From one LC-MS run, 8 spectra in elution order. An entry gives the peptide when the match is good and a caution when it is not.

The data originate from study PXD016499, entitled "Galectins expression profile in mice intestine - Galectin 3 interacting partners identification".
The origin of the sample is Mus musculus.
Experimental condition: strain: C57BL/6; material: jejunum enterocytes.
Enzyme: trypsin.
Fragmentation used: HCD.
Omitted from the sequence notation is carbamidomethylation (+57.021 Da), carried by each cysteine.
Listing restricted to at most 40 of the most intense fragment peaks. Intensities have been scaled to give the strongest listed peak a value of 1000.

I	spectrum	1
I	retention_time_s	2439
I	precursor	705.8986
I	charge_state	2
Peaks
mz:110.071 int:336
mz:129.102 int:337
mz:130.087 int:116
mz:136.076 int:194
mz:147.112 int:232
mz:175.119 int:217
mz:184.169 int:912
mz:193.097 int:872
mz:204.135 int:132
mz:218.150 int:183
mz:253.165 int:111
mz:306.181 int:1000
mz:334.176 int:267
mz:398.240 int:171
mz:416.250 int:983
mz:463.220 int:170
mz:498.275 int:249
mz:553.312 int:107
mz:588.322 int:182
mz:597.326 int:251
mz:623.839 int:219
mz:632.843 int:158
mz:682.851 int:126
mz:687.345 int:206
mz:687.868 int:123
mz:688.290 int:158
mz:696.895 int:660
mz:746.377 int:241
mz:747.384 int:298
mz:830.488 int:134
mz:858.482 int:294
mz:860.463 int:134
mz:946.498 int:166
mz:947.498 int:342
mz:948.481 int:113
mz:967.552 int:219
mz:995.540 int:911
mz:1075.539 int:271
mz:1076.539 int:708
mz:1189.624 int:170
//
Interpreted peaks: no assignments
Peptide: no confident match

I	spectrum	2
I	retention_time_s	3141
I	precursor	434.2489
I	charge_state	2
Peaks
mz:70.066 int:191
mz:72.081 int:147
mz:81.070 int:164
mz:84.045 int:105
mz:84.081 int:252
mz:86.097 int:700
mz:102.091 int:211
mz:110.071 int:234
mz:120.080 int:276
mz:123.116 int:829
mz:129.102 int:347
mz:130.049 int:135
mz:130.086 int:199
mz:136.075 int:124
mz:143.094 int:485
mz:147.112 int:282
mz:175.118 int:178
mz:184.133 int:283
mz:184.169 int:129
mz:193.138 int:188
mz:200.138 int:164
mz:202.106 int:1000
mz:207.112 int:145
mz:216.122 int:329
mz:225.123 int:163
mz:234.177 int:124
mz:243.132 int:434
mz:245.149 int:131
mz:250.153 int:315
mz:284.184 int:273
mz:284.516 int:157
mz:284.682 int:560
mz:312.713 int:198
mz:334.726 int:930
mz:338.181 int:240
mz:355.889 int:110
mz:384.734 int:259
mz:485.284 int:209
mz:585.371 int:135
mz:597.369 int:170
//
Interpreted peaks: no assignments
Peptide: unknown

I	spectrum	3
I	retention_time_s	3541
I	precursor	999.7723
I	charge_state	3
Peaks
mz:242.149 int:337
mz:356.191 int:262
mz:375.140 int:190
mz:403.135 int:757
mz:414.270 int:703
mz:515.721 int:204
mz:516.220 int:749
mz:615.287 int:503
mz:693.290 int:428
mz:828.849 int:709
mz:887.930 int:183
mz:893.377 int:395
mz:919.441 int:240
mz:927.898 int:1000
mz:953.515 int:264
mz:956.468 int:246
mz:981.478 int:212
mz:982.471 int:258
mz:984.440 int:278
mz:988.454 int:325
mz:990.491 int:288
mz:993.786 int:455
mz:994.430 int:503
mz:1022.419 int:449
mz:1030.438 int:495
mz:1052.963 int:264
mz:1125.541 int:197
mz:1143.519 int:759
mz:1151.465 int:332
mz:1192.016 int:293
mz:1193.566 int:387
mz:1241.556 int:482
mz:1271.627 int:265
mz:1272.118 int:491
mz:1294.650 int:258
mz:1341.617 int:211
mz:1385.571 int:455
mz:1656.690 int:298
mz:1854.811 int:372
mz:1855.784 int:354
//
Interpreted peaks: [(1022.419, "y8"), (1151.465, "y9 +E"), (1385.571, "y11 +PH"), (693.290, "y11++"), (1656.690, "y14 +PSS"), (828.849, "y14++"), (1854.811, "y16 +PT"), (927.898, "y16++"), (984.440, "y17++ +L"), (1052.963, "y18++ +H"), (1192.016, "y20++ +YD"), (1241.556, "y21++ +V"), (403.135, "b4"), (516.220, "b5 +I"), (615.287, "b6 +V"), (893.377, "b8 +YD"), (1030.438, "b9 +H"), (515.721, "b9++"), (1143.519, "b10 +L"), (1341.617, "b12 +PT"), (988.454, "b18++"), (375.140, "a4")]
Peptide: EGGHIVYDHLPTPSSPHESENEECVR and a sodium ion in place of a proton (+21.982 Da), position not fixed by the fragments
Probability: 40%

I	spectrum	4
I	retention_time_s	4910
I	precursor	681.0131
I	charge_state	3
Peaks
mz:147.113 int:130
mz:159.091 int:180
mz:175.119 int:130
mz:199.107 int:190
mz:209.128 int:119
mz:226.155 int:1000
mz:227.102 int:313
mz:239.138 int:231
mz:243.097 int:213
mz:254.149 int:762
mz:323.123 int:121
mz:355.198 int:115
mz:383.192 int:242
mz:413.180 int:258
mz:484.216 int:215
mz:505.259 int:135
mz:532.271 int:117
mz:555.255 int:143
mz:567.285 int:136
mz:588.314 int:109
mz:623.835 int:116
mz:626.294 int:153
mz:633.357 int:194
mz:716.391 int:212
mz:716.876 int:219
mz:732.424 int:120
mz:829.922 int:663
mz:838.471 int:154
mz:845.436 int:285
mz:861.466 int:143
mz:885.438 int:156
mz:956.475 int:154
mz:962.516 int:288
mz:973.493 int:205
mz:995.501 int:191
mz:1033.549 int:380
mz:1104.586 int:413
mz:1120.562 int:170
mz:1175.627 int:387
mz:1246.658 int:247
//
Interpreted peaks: [(147.113, "y1 +K"), (505.259, "y4 +EQT"), (633.357, "y5 +K"), (732.424, "y6 +V"), (861.466, "y7 +E"), (962.516, "y8 +T"), (1033.549, "y9 +A"), (1104.586, "y10 +A"), (1175.627, "y11 +A"), (588.314, "y11++"), (1246.658, "y12 +A"), (623.835, "y12++"), (716.876, "y13++ +W"), (829.922, "y15++ +PE"), (254.149, "b2 +(+26.02)-NL"), (383.192, "b3 +E"), (885.438, "y16-H2O++"), (226.155, "a2"), (355.198, "a3"), (199.107, "internal EP-CO"), (227.102, "internal EP"), (413.180, "internal PEW"), (484.216, "internal PEWA"), (555.255, "internal PEWAA"), (626.294, "internal PEWAAA"), (159.091, "W immonium")]
Peptide: (+26.02)-NLEPEWAAAATEVKEQTK
Probability: 85%
Error: +0.5 ppm
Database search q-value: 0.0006
Taxon: Mus musculus

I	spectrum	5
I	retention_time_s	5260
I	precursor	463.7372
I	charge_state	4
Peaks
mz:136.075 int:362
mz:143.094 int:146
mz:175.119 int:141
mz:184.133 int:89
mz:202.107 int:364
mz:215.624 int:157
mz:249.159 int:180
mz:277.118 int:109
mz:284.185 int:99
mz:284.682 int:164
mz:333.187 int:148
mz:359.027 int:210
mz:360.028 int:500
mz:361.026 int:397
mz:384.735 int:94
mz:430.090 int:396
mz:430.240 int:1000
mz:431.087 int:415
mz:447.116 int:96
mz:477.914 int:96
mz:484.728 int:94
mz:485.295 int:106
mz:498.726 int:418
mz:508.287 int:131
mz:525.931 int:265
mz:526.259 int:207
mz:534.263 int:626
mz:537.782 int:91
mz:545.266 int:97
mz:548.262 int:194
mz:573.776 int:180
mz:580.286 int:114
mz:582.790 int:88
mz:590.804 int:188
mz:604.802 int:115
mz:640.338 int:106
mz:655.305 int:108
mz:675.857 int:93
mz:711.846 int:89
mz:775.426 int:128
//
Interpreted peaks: [(175.119, "y1 +R"), (333.187, "y3 +SA"), (430.240, "y4 +P"), (215.624, "y4++"), (582.790, "y11++"), (573.776, "y11-H2O++"), (249.159, "a2"), (136.075, "Y immonium")]
Peptide: LYSGPGIVGNVLVDPSAR plus a calcium ion in place of two protons (+37.947 Da), site not determined
Probability: 40%

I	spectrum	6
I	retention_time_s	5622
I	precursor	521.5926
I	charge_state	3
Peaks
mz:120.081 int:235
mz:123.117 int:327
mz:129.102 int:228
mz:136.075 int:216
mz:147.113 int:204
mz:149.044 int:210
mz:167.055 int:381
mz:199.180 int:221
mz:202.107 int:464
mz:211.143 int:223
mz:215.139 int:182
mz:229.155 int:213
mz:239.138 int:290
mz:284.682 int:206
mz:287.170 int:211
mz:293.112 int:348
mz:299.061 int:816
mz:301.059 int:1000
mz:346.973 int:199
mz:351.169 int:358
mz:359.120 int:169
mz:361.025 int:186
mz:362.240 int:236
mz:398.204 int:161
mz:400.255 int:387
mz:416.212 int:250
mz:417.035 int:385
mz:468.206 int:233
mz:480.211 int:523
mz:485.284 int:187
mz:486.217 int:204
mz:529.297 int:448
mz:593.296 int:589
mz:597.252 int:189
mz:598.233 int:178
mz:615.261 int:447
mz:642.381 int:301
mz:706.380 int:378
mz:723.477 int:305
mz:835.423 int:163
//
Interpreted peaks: [(147.113, "y1 +K"), (351.169, "y3 +GM(+15.99)"), (480.211, "y4 +E"), (593.296, "y5 +I"), (706.380, "y6 +I"), (835.423, "y7 +E"), (486.217, "b4"), (615.261, "b5 +E"), (129.102, "y1-H2O"), (287.170, "y3-CH4SO"), (416.212, "y4-CH4SO"), (529.297, "y5-CH4SO"), (642.381, "y6-CH4SO"), (239.138, "b2-H2O"), (468.206, "b4-H2O"), (597.252, "b5-H2O"), (598.233, "b5-NH3"), (229.155, "a2"), (359.120, "internal NDE")]
Peptide: (+42.01)-TLNDELEIIEGM(+15.99)K
Probability: 85%
Error: +0.9 ppm
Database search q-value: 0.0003
Taxon: Mus musculus

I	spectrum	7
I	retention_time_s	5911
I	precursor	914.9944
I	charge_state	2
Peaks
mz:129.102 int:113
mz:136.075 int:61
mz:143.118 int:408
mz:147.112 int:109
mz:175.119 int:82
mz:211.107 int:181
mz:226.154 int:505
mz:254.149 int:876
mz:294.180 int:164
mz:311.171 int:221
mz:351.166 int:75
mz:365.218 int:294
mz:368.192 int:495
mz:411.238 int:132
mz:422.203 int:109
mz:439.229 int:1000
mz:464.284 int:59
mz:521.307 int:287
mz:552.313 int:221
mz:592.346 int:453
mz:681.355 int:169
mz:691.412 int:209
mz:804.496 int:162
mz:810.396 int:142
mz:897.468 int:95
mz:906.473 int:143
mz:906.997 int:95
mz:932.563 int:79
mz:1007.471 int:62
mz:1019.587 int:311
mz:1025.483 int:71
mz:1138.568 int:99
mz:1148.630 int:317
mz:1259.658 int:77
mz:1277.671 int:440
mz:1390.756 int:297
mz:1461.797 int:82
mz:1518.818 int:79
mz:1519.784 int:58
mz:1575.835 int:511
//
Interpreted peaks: [(147.112, "y1 +K"), (294.180, "y2 +F"), (365.218, "y3 +A"), (464.284, "y4 +V"), (521.307, "y5 +G"), (592.346, "y6 +A"), (691.412, "y7 +V"), (804.496, "y8 +L"), (932.563, "y9 +Q"), (1019.587, "y10 +S"), (1148.630, "y11 +E"), (1277.671, "y12 +E"), (1390.756, "y13 +L"), (1461.797, "y14 +A"), (1518.818, "y15 +G"), (1575.835, "y16 +G"), (254.149, "b2 +(+26.02)-VQ"), (311.171, "b3 +G"), (368.192, "b4 +G"), (439.229, "b5 +A"), (552.313, "b6 +L"), (681.355, "b7 +E"), (810.396, "b8 +E"), (1025.483, "b10 +SQ"), (1138.568, "b11 +L"), (129.102, "y1-H2O"), (1259.658, "y12-H2O"), (351.166, "b4-NH3"), (422.203, "b5-NH3"), (1007.471, "b10-H2O"), (226.154, "a2"), (411.238, "a5"), (906.473, "p-NH3++")]
Peptide: (+26.02)-VQGGALEESQLVAGVAFK
Probability: 85%
Error: +0.6 ppm
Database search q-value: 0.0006
Taxon: Mus musculus

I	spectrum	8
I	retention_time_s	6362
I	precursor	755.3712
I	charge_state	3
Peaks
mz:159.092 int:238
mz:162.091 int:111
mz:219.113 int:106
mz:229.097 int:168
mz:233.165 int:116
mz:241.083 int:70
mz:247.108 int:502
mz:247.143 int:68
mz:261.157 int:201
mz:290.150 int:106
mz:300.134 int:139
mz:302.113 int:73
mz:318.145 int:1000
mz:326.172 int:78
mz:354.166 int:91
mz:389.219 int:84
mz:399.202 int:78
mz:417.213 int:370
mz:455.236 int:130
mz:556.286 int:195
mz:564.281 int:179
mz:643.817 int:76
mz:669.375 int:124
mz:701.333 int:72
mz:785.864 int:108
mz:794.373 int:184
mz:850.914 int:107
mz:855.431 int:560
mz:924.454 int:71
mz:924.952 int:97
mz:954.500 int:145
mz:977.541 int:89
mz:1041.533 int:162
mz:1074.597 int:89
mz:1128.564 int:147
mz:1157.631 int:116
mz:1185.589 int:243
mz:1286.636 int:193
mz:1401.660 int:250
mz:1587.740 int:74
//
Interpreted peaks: [(261.157, "y2 +NK"), (455.236, "y4 +GH"), (556.286, "y5 +T"), (855.431, "y8 +GEI"), (954.500, "y9 +V"), (1041.533, "y10 +S"), (1128.564, "y11 +S"), (1185.589, "y12 +G"), (1286.636, "y13 +T"), (643.817, "y13++"), (1401.660, "y14 +D"), (701.333, "y14++"), (1587.740, "y15 +W"), (794.373, "y15++"), (850.914, "y16++ +L"), (924.454, "y17++ +F"), (247.108, "b2 +(+42.01)-FG"), (318.145, "b3 +A"), (417.213, "b4 +V"), (564.281, "b5 +F"), (785.864, "y15-NH3++"), (229.097, "b2-H2O"), (300.134, "b3-H2O"), (399.202, "b4-H2O"), (162.091, "a1"), (219.113, "a2"), (290.150, "a3"), (389.219, "a4"), (247.143, "internal VF"), (302.113, "internal WD"), (159.092, "W immonium"), (924.952, "y17++ iso1")]
Peptide: (+42.01)-FGAVFLWDTGSSVGEITGHNK
Probability: 90%
Error: +0.4 ppm
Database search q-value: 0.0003
Taxon: Mus musculus